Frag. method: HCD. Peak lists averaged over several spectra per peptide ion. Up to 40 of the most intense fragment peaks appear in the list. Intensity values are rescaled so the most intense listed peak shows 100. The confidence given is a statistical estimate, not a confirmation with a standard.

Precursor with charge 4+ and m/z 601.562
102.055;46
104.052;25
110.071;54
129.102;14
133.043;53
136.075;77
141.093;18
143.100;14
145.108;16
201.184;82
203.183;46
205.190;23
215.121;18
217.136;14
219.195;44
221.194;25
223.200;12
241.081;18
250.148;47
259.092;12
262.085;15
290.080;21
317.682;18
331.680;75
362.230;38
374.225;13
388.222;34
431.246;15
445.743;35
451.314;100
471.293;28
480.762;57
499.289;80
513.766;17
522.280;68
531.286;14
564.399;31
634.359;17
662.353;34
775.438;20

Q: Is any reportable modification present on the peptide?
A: Yes, modified as follows: an iTRAQ 8-plex tag on the N-terminus, carbamidomethylation on C11 and an iTRAQ 8-plex tag on K16.

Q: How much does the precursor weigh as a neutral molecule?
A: 2402.219 Da, which is the difference m/z − 1.00728 multiplied by 4.

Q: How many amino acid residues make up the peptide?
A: It contains 16 residues.

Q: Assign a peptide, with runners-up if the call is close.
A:
- [+304.2054]-GHYLNATAGTC[+57.0215]EEMIK[+304.2054] (99%)

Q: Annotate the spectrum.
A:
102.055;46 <immonium E>
104.052;25 <immonium M>
110.071;54 <immonium H>
129.102;14 <n/a>
133.043;53 <immonium C(cam)>
136.075;77 <immonium Y>
141.093;18 <n/a>
143.100;14 <n/a>
145.108;16 <n/a>
201.184;82 <n/a>
203.183;46 <n/a>
205.190;23 <n/a>
215.121;18 <n/a>
217.136;14 <n/a>
219.195;44 <n/a>
221.194;25 <n/a>
223.200;12 <n/a>
241.081;18 <int. EE-H2O>
250.148;47 <b2(2+)>
259.092;12 <int. EE>
262.085;15 <int. TC[+57.0215]>
290.080;21 <int. C[+57.0215]E>
317.682;18 <n/a>
331.680;75 <b3(2+)>
362.230;38 <b1>
374.225;13 <n/a>
388.222;34 <b4(2+)>
431.246;15 <n/a>
445.743;35 <n/a>
451.314;100 <y1>
471.293;28 <a2>
480.762;57 <b6(2+)>
499.289;80 <b2>
513.766;17 <n/a>
522.280;68 <b7-H2O(2+)>
531.286;14 <b7(2+)>
564.399;31 <y2>
634.359;17 <a3>
662.353;34 <b3>
775.438;20 <b4>

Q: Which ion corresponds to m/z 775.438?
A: m/z: 775.438 | Ion: b4 | Description: the first 4 residues (GHYL), charge 1+

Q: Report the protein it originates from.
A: Ribulose bisphosphate carboxylase large chain (rbcL, O03042), residues 237 to 252; number of other genes with the same peptide: 1.

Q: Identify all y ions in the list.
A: y1 and y2.